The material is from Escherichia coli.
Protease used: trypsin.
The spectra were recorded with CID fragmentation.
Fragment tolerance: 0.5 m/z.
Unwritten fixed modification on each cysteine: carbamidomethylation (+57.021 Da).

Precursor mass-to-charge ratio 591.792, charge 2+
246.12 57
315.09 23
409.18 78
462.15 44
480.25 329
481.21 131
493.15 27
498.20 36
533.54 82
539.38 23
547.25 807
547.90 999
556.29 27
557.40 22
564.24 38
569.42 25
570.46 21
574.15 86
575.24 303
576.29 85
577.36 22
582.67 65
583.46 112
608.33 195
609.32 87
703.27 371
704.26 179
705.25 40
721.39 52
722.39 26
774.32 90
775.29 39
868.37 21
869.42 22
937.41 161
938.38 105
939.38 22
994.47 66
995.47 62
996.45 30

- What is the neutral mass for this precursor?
  1181.569 Da; that is (m/z − 1.00728) times 2.

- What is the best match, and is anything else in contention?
  * NAEFLQAYGVA (0.99)

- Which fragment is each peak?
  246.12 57 y3
315.09 23 b3
409.18 78 y4
462.15 44 b4
480.25 329 y5
481.21 131 y5+i
493.15 27 unassigned
498.20 36 unassigned
533.54 82 unassigned
539.38 23 unassigned
547.25 807 unassigned
547.90 999 unassigned
556.29 27 unassigned
557.40 22 unassigned
564.24 38 unassigned
569.42 25 unassigned
570.46 21 unassigned
574.15 86 unassigned
575.24 303 b5
576.29 85 b5+i
577.36 22 unassigned
582.67 65 unassigned
583.46 112 unassigned
608.33 195 y6
609.32 87 y6+i
703.27 371 b6
704.26 179 b6+i
705.25 40 unassigned
721.39 52 y7
722.39 26 y7+i
774.32 90 b7
775.29 39 b7+i
868.37 21 y8
869.42 22 unassigned
937.41 161 b8
938.38 105 b8+i
939.38 22 unassigned
994.47 66 b9
995.47 62 unassigned
996.45 30 unassigned